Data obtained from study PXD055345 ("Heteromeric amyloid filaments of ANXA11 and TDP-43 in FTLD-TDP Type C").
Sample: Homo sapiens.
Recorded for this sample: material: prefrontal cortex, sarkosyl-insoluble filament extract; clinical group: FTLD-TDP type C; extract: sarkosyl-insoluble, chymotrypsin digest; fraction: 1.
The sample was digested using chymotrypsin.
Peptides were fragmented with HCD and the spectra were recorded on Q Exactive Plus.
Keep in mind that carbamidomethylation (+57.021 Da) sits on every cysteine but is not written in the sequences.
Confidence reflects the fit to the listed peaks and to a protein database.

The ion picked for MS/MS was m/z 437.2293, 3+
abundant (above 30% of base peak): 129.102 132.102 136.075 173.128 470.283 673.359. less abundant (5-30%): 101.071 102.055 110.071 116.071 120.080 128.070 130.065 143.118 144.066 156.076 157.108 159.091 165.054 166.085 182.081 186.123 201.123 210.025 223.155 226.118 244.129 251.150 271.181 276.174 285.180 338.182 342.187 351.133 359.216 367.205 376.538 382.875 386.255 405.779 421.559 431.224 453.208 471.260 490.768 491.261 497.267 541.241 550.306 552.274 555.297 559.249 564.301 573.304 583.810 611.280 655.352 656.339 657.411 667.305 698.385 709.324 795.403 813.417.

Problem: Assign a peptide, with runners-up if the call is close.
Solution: (+42.01)-TGKSVKDVDRY (99%)

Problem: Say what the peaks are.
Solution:
136.075,imm. Y
182.081,y1
667.305,y5
431.224,precursor-H2O³⁺
583.810,y10²⁺
552.274,y4
555.297,y9²⁺
116.071,a1
795.403,y6
497.267,b5-H2O
453.208,y3
338.182,y2
144.066,b1